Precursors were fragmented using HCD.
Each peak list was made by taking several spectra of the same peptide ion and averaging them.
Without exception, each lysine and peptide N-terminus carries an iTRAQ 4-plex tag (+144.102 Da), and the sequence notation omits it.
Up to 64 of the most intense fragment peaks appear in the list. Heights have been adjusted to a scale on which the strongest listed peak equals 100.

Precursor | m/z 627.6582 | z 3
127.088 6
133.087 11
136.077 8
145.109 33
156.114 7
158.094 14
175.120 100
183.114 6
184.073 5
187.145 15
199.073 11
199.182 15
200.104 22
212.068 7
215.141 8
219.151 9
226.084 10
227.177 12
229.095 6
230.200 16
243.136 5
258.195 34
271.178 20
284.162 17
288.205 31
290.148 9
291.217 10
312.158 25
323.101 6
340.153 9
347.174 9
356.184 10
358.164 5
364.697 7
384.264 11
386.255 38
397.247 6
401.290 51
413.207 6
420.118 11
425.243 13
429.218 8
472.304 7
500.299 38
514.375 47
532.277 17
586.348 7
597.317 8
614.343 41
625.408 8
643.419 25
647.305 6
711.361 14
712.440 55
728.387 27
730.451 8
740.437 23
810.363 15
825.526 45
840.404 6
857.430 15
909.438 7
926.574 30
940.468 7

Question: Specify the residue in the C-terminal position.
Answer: Arginine, R.

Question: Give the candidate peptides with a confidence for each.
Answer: IQNNNETLS(ph)EILIR - near certain, 98%

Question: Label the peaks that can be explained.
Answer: 145.109 is intact tag, 158.094 is y1-NH3+, 175.120 is y1+, 187.145 is internal-TL-CO, 199.182 is internal-IL-CO, 215.141 is internal-TL, 227.177 is internal-IL, 229.095 is internal-NN, 230.200 is a1+, 243.136 is internal-EI, 258.195 is b1+, 271.178 is y2-NH3+, 288.205 is y2+, 384.264 is y3-NH3+, 386.255 is b2+, 401.290 is y3+, 472.304 is a3+, 500.299 is b3+, 514.375 is y4+, 586.348 is a4+, 597.317 is b4-NH3+, 614.343 is b4+, 625.408 is y5-H2O+, 643.419 is y5+, 711.361 is b5-NH3+, 712.440 is y6-H3PO4+, 728.387 is b5+, 825.526 is y7-H3PO4+, 840.404 is b6-NH3+, 857.430 is b6+, 926.574 is y8-H3PO4+, 940.468 is b7-H2O+

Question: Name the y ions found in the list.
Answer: y1, y2, y3, y4 and y5.

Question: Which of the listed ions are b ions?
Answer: b1, b2, b3, b4, b5 and b6.

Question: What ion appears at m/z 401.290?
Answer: The signal at m/z 401.290 is annotated y3+: the last 3 residues (LIR), charge 1+.